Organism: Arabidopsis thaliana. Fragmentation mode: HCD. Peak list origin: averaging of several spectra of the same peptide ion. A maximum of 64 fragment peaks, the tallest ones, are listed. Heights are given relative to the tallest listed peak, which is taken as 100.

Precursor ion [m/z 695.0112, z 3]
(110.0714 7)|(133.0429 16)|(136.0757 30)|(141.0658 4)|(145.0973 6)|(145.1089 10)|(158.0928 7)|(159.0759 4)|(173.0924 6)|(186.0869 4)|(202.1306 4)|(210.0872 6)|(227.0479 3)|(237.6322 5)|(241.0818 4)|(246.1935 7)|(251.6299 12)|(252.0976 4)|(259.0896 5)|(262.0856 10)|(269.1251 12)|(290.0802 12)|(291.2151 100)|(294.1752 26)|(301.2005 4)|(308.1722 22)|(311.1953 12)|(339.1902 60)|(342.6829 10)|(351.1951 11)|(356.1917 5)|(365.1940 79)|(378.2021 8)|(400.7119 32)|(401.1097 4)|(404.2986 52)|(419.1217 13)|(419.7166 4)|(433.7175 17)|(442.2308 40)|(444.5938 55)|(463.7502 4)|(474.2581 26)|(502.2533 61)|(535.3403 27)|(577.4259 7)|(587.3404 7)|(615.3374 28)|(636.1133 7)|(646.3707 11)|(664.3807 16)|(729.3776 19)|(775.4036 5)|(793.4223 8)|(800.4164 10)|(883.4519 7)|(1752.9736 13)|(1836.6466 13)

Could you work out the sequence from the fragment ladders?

Precursor m/z 695.0112, charge 3+, neutral mass 2082.012 Da.

Reading from the C-terminal end, the y series starts at water plus a proton (19.018):
y1 291.2151: +272.1973 = K(+144.10)
y2 404.2986: +113.0835 = L/I
y3 535.3403: +131.0417 = M
y4 664.3807: +129.0404 = E
y5 793.4223: +129.0416 = E
Whole peptide (MH+) minus the last y ion: 1289.60 = a gap, left open

We read the b series from the N-terminus, starting from a proton (1.007):
b1 202.1306: +201.1233 = G with the terminal +144.10
b2 339.1902: +137.0596 = H
b3 502.2533: +163.0631 = Y
b4 615.3374: +113.0841 = L/I
b5 729.3776: +114.0402 = N
b6 800.4164: +71.0388 = A

Given the precursor mass, the b ion at 800.4164 and the y ion at 793.4223 break bonds that are 490.19 apart: a gap, left open

That gives [+144.1021]-GHYLNA<gap 490.19>EEMLK[+144.1021]; these steps do not settle the rest. Read L as L or I.

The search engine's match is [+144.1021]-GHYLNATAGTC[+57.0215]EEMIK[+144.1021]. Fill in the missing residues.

TAGTC[+57.0215] accounts for the 490.19 gap (calc. 490.185).
Calculated mass 2082.012 Da; observed 2082.012 Da.

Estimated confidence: confident
Peak assignments:
| m/z | ion |
|---|---|
| 110.0714 | immonium H |
| 133.0429 | immonium C(cam) |
| 136.0757 | immonium Y |
| 141.0658 | internal-GT-18 |
| 145.0973 | internal-AT-28 |
| 145.1089 | tag ion |
| 158.0928 | internal-NA-28 |
| 159.0759 | internal-GT |
| 173.0924 | internal-AT |
| 186.0869 | internal-NA |
| 202.1306 | b1 |
| 241.0818 | internal-EE-18 |
| 251.6299 | b3^2+ |
| 259.0896 | internal-EE |
| 262.0856 | internal-TC[+57.0215] |
| 290.0802 | internal-C[+57.0215]E |
| 291.2151 | y1 |
| 308.1722 | b4^2+ |
| 311.1953 | a2 |
| 339.1902 | b2 |
| 356.1917 | b5-18^2+ |
| 365.1940 | b5^2+ |
| 400.7119 | b6^2+ |
| 401.1097 | internal-C[+57.0215]EE-18 |
| 404.2986 | y2 |
| 419.1217 | internal-C[+57.0215]EE |
| 442.2308 | b7-18^2+ |
| 474.2581 | a3 |
| 502.2533 | b3 |
| 535.3403 | y3 |
| 587.3404 | a4 |
| 615.3374 | b4 |
| 646.3707 | y4-18 |
| 664.3807 | y4 |
| 729.3776 | b5 |
| 793.4223 | y5 |
| 800.4164 | b6 |
| 883.4519 | b7-18 |